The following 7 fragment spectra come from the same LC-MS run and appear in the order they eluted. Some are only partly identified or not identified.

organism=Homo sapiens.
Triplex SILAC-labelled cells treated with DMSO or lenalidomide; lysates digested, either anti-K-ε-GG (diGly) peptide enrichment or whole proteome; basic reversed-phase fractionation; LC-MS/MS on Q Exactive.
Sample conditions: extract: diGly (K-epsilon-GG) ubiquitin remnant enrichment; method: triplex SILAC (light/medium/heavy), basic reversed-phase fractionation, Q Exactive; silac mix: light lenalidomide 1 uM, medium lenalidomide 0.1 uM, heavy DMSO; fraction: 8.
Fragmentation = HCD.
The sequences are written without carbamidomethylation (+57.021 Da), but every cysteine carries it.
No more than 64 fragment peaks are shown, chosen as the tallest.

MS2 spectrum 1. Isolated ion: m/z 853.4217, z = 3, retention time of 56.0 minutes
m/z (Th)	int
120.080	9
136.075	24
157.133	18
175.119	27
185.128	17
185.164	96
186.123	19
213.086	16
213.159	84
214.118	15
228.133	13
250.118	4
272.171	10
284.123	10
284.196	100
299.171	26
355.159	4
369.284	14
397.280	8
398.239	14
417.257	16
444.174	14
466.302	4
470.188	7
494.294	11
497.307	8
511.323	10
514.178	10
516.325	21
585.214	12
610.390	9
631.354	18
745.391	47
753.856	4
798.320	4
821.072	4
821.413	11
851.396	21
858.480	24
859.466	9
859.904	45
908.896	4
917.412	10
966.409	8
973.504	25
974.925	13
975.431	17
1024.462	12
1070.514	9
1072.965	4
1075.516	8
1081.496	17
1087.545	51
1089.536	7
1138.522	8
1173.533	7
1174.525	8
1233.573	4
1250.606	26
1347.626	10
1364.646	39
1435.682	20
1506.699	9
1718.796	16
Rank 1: VIAINVDDPDAANYN[+0.9840]DINDVKRL, very low or VIAINVDDPDAANYNDIN[+0.9840]DVKRL, very low or VIAINVDDPDAAN[+0.9840]YNDINDVKRL, very low
Positional isomers that this scan does not fully resolve.
Source protein: Inorganic pyrophosphatase (PPA1, Q15181)
Matched peaks for the leading candidate: 136.08 -> imm(Y), 185.16 -> a2, 213.16 -> b2, 284.12 -> internal PDA, 284.20 -> b3, 299.17 -> internal AIN, 355.16 -> internal PDAA, 369.28 -> a4, 397.28 -> b4, 398.24 -> internal AINV, 444.17 -> internal NVDD, 494.29 -> b5-NH3, 511.32 -> b5, 610.39 -> b6, 851.40 -> y15-NH3^2, 859.90 -> y15^2, 1024.46 -> y18^2, 1081.50 -> y19^2

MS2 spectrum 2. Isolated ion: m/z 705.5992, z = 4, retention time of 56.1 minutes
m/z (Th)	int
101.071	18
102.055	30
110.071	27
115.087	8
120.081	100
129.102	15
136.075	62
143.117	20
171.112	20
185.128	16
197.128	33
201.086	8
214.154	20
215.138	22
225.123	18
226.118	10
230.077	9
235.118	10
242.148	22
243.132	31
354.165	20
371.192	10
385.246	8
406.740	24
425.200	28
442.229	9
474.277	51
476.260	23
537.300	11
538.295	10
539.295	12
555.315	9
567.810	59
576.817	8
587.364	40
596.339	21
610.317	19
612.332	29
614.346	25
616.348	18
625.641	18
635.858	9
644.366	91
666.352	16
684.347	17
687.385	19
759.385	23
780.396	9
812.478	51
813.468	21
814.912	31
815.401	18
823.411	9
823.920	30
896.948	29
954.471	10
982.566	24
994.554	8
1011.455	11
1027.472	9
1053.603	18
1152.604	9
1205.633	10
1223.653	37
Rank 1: QLEALENDNFQDDPHAGLPQ[+0.9840]LGKRL, very low or QLEALENDNFQDDPHAGLPQLGKRL isolated at M+1, very low or QLEALENDNFQ[+0.9840]DDPHAGLPQLGKRL, very low or QLEALENDN[+0.9840]FQDDPHAGLPQLGKRL, very low
Source protein: Zinc finger HIT domain-containing protein 1 (ZNHIT1, O43257)
Matched peaks for the leading candidate: 101.07 -> a1, 102.06 -> imm(E), 110.07 -> imm(H), 120.08 -> imm(F), 214.15 -> a2, 225.12 -> b2-NH3, 242.15 -> b2, 354.17 -> b3-NH3, 371.19 -> b3, 425.20 -> b4-NH3, 442.23 -> b4, 476.26 -> internal PHAGL, 537.30 -> b5-H2O, 538.30 -> b5-NH3, 555.32 -> b5, 635.86 -> y12-NH3^2, 666.35 -> b6-H2O, 684.35 -> b6, 780.40 -> b7-H2O, 814.91 -> y15-NH3^2, 1027.47 -> b9

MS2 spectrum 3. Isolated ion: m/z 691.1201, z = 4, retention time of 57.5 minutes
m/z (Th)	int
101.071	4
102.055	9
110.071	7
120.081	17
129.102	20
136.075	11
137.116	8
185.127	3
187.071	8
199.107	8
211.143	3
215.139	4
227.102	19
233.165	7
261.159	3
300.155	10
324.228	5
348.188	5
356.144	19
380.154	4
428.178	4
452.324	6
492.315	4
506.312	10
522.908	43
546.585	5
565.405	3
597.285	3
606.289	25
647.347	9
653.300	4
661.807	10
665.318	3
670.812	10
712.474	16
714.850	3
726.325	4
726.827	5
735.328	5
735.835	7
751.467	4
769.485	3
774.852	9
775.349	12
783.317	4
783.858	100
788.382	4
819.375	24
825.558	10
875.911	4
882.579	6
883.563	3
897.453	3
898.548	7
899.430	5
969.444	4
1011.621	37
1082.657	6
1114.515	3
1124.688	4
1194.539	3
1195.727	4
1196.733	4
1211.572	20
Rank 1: FLKPLLIGELAPEEPSQDHGKN[+0.9840]SKI, low or FLKPLLIGELAPEEPSQ[+0.9840]DHGKNSKI, low
Positional isomers that this scan does not fully resolve.
Source protein: Acyl-CoA 6-desaturase (FADS2, O95864)
Matched peaks for the leading candidate: 101.07 -> imm(Q), 102.06 -> imm(E), 110.07 -> imm(H), 120.08 -> imm(F), 185.13 -> internal LA, 187.07 -> internal GE, 199.11 -> internal PE-CO, 211.14 -> internal PL, 227.10 -> internal PE, 233.17 -> a2, 261.16 -> b2, 300.16 -> internal IGE, 324.23 -> internal PLL, 356.14 -> internal PEE, 428.18 -> internal PSQD, 452.32 -> internal LKPL, 506.31 -> b9^2, 522.91 -> y14^3, 546.59 -> y15^3, 597.29 -> y11-H2O^2, 606.29 -> y11^2, 661.81 -> y12-H2O^2, 670.81 -> y12^2, 712.47 -> b6, 726.33 -> y13-H2O^2, 726.83 -> y13-NH3^2, 735.33 -> y13^2, 735.84 -> y13^2 13C, 774.85 -> y14-H2O^2, 775.35 -> y14-NH3^2, 783.86 -> y14^2, 819.38 -> y15^2, 825.56 -> b7, 875.91 -> y16^2, 882.58 -> b8, 1011.62 -> b9, 1124.69 -> b10, 1195.73 -> b11, 1196.73 -> b11 13C, 1211.57 -> y11

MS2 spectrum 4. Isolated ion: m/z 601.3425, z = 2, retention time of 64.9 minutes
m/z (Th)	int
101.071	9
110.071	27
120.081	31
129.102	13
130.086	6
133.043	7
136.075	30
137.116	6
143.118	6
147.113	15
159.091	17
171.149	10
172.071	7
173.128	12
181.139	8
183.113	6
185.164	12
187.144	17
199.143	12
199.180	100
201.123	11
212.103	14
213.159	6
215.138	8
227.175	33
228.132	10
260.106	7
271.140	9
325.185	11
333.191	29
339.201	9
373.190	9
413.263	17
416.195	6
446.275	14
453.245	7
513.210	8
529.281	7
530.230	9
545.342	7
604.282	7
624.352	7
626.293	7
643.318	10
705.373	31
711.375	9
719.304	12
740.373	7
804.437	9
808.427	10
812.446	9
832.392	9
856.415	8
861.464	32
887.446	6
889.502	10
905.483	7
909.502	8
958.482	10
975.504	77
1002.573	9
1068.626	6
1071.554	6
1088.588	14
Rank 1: ILNGVCVIWK, very high
Share of listed intensity explained: 54% | Source protein: Core-binding factor subunit beta (CBFB, Q13951)
Matched peaks: 129.10 -> y1-H2O, 130.09 -> y1-NH3, 133.04 -> imm(C(cam)), 147.11 -> y1, 159.09 -> imm(W), 172.07 -> internal NG, 185.16 -> internal VI-CO, 199.18 -> a2, 213.16 -> internal VI, 227.18 -> b2, 228.13 -> internal LN, 260.11 -> internal VC, 271.14 -> internal NGV, 333.19 -> y2, 373.19 -> internal CVI, 416.20 -> internal GVCV, 446.28 -> y3, 545.34 -> y4, 705.37 -> y5, 804.44 -> y6, 861.46 -> y7, 958.48 -> y8-NH3, 975.50 -> y8, 1071.55 -> y9-NH3, 1088.59 -> y9

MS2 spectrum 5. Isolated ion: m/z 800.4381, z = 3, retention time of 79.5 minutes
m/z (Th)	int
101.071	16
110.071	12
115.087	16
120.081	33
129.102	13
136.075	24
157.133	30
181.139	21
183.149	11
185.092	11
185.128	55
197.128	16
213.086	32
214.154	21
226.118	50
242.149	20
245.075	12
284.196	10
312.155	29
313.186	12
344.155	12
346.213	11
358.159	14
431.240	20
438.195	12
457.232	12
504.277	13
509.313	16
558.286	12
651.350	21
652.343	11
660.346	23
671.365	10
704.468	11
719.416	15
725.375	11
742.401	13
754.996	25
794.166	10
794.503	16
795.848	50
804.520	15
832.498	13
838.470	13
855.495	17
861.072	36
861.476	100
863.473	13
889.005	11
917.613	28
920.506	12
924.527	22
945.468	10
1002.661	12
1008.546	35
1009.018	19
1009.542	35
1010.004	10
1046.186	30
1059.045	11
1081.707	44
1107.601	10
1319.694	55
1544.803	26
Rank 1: ALLTTNQLPQPDVFPLFKDKGG, high
Share of listed intensity explained: 43% | Source protein: Protein AATF (AATF, Q9NY61)
Matched peaks: 101.07 -> imm(Q), 120.08 -> imm(F), 157.13 -> a2, 185.13 -> b2, 312.16 -> internal PDV, 344.16 -> internal TNQ, 431.24 -> y8^2, 438.20 -> internal PQPD, 504.28 -> y5, 651.35 -> y6, 660.35 -> y12^2, 725.38 -> b7-NH3, 742.40 -> b7, 838.47 -> b8-NH3, 855.50 -> b8, 861.48 -> y8, 1008.55 -> y9, 1009.54 -> y9 13C, 1107.60 -> y10, 1319.69 -> y12, 1544.80 -> y14

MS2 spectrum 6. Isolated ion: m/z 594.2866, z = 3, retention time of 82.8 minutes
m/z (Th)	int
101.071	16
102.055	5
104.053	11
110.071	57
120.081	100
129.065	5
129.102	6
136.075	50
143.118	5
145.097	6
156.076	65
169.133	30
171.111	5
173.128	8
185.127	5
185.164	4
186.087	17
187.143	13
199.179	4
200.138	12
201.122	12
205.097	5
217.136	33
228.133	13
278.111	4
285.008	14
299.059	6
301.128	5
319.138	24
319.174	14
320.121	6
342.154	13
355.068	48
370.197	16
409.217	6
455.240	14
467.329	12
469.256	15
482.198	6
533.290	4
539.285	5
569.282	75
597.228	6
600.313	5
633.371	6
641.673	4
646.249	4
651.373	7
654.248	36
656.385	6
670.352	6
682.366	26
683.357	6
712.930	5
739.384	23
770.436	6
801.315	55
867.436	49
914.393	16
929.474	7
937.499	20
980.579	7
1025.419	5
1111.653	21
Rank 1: HGFLNLGQIFGDYYH, very high
Share of listed intensity explained: 65% | Source protein: Furin (FURIN, P09958)
Matched peaks: 101.07 -> imm(Q), 110.07 -> imm(H), 120.08 -> imm(F), 136.08 -> imm(Y), 143.12 -> internal LG-CO, 156.08 -> y1, 171.11 -> internal LG, 186.09 -> internal GQ, 200.14 -> internal LN-CO, 205.10 -> internal GF, 228.13 -> internal LN, 301.13 -> y2-H2O, 319.14 -> y2, 320.12 -> internal FGD, 342.15 -> b3, 370.20 -> b7^2, 455.24 -> b4, 482.20 -> y3, 569.28 -> b5, 597.23 -> y4, 654.25 -> y5, 682.37 -> b6, 739.38 -> b7, 801.32 -> y6, 867.44 -> b8, 914.39 -> y7, 1025.42 -> y8-NH3

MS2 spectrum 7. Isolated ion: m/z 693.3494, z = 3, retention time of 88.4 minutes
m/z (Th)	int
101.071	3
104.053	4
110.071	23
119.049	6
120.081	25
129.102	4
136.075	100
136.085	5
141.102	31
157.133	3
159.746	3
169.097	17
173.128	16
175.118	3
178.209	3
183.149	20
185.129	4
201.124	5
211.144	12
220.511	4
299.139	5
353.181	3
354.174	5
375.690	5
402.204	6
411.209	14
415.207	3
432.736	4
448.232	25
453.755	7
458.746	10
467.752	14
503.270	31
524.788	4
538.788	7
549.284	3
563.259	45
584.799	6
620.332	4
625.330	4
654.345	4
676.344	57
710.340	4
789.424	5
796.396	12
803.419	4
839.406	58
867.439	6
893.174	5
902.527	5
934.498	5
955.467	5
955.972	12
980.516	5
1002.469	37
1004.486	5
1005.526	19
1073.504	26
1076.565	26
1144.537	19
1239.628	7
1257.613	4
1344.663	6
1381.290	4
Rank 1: APLDSIHSLAAYYIDCIR, very high
Share of listed intensity explained: 78% | Source protein: Fatty acid synthase (FASN, P49327)
Matched peaks: 110.07 -> imm(H), 136.08 -> imm(Y), 141.10 -> a2, 157.13 -> internal LA-CO, 169.10 -> b2, 173.13 -> internal SI-CO, 175.12 -> y1, 183.15 -> internal PL-CO, 185.13 -> internal LA, 201.12 -> internal SI, 211.14 -> internal PL, 402.20 -> b8-H2O^2, 411.21 -> b8^2, 448.23 -> y3, 458.75 -> b9-H2O^2, 467.75 -> b9^2, 503.27 -> b10^2, 538.79 -> b11^2, 563.26 -> y4, 676.34 -> y5, 839.41 -> y6, 934.50 -> b9, 955.47 -> y16^2, 1002.47 -> y7, 1005.53 -> b10, 1073.50 -> y8, 1076.57 -> b11, 1144.54 -> y9, 1239.63 -> b12, 1257.61 -> y10, 1344.66 -> y11